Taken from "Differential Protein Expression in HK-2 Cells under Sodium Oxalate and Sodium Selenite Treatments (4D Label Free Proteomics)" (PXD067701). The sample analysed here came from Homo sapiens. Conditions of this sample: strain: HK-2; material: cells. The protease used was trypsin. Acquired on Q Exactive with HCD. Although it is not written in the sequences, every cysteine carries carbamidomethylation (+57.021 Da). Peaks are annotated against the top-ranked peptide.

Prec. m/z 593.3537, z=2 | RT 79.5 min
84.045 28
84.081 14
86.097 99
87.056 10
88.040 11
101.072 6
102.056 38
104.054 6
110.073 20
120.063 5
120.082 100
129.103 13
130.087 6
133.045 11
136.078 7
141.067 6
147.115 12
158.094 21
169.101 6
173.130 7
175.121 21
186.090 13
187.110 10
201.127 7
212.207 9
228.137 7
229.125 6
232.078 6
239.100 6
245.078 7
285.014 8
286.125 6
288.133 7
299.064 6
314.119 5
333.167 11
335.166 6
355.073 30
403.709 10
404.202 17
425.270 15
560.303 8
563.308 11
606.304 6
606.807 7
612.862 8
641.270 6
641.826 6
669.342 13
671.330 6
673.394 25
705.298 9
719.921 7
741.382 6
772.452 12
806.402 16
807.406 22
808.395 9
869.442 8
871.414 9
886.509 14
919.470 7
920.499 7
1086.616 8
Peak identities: 147.12 is y1 | 560.30 is y5 | 673.39 is y6 | 772.45 is y7 | 886.51 is y8 | 1086.62 is y10 | 187.11 is b2 | 129.10 is y1-18 | 130.09 is y1-17 | 201.13 is y2-17 | 169.10 is b2-18 | 84.08 is imm K-17 | 86.10 is imm L/I | 87.06 is imm N | 88.04 is imm D
Leading candidate: VSLNVLNDLAK - very likely, 95%
Modifications: none | Monoisotopic mass: 1184.6765 Da | Mass error: +13.8 ppm | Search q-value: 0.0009 | Neutral mass: 1184.693 Da | Termini: one end was not made by the enzyme | Stretches of unproven order: N7-A10